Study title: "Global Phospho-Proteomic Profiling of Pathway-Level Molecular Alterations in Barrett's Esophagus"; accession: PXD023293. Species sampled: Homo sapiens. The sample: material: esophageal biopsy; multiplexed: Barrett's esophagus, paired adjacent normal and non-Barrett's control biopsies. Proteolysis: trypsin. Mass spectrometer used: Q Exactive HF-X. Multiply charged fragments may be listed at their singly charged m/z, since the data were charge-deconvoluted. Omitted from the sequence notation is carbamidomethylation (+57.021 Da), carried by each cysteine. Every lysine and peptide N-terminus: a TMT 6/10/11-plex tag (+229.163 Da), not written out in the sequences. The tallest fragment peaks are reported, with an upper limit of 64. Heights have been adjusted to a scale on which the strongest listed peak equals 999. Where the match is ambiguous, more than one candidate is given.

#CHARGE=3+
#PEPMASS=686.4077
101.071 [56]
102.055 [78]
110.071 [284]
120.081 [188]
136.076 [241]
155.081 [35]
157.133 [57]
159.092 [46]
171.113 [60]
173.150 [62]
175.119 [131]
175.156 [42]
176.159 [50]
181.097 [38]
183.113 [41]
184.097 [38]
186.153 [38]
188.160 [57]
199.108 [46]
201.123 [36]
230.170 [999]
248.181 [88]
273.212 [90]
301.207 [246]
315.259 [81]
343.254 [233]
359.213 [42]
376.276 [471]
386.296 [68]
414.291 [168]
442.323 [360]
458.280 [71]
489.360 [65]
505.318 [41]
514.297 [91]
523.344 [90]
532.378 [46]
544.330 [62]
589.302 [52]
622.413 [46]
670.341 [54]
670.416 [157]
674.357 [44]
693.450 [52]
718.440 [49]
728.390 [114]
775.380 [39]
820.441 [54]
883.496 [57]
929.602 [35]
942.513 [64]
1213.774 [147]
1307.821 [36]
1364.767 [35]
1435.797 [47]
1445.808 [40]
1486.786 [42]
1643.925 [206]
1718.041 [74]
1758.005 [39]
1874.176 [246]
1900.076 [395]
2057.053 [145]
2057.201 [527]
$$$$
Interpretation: ALPSMDKYAVFK [99%]
Mods: only the fixed ones | Precursor mass error: +0.6 ppm | Intensity explained: 47% | Cleavages seen: 7 of 11 | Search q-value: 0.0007 | From protein: Synergin gamma (SYNRG, Q9UMZ2) | Residues: 507-518 | Organism: Homo sapiens | Neutral mass: 2056.201 Da
Ion assignments: whole tag at 230.17, precursor at 2057.20, y1 at 376.28, b1 at 301.21, imm. Y at 136.08, y10 at 1643.93, imm. F at 120.08, b2 at 414.29, y6 at 1213.77, a1 at 273.21, y2 at 523.34, a2 at 386.30, y4 at 693.45, b9 at 1435.80, y3 at 622.41, b8 at 1364.77